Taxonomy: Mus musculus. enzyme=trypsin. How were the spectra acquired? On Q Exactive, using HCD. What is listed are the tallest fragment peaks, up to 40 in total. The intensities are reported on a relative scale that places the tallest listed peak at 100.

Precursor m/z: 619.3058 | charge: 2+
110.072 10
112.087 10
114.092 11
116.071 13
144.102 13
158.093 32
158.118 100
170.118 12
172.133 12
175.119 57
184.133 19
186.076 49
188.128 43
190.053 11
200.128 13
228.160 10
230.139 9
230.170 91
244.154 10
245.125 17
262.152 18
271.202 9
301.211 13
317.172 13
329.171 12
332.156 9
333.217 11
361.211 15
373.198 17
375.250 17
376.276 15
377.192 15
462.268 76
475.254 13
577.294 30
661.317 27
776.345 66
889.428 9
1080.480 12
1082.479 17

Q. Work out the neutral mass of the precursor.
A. The expression (m/z − 1.00728) × 2 evaluates to 1236.597 Da.

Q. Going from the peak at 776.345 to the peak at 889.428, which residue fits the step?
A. The match is leucine or isoleucine (L/I): gap 113.083, residue mass 113.084.

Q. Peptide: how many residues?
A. The peptide has 9 residues.

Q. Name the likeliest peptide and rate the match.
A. (+229.16)-MNADN(+0.98)LSSR
How sure: 99%
Close rivals: none found

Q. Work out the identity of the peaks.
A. imm R-NH3 at 112.087; y1-NH3 at 158.093; y1 at 175.119; whole tag at 230.170; y2-NH3 at 245.125; y2 at 262.152; y3-NH3 at 332.156; a1 at 333.217; b1 at 361.211; y4 at 462.268; b2 at 475.254; y5 at 577.294; b4 at 661.317; b5 at 776.345; b6 at 889.428

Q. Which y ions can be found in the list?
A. y1, y2, y4 and y5.

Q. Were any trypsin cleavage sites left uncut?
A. No.

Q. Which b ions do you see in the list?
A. b1, b2, b4, b5 and b6.

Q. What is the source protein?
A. Nebulin (Neb, A0A571BF58), residues 297 to 305 (shared; other genes: 1).